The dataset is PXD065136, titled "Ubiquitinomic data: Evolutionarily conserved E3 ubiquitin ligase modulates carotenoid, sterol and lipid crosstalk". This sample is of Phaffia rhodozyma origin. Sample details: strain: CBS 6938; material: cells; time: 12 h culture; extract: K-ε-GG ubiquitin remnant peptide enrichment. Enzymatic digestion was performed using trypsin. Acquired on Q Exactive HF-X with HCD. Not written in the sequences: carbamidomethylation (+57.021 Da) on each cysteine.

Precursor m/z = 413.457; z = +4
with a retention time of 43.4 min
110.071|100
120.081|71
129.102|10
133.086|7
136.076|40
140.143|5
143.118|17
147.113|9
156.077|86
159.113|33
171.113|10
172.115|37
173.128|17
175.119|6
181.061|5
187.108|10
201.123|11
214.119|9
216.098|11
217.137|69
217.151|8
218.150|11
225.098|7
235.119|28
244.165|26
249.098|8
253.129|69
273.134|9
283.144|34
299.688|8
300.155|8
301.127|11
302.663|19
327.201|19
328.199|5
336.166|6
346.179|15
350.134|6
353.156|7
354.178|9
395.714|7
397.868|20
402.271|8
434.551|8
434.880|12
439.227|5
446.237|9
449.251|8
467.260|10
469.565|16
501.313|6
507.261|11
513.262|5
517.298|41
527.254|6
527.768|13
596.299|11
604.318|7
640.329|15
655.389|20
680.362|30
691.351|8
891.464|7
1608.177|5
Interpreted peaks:
156.077 → y1+
253.129 → y2+
354.178 → y3+
467.260 → y4+
604.318 → y5+
302.663 → y5++
691.351 → y6+
346.179 → y6++
395.714 → y7++
891.464 → y8+
446.237 → y8++
527.768 → y9++
596.299 → y10++
397.868 → y10+++
469.565 → y12+++
507.261 → y13+++
235.119 → y2-H2O+
336.166 → y3-H2O+
449.251 → y4-H2O+
217.137 → a2+
159.113 → internal VS-CO
173.128 → internal LS-CO
187.108 → internal VS
201.123 → internal LS
216.098 → internal SQ
225.098 → internal SH
273.134 → internal HY-CO
301.127 → internal HY
353.156 → internal SQH
439.227 → internal SHLT
110.071 → imm(H)
136.076 → imm(Y)
Proposed peptide: MLSQHYTVSHLTPH 99%
Molecular formula: C73H111N21O21S; Calculated mass: 1649.7984 Da; Intensity explained: 59%; Bonds covered: 12 of 13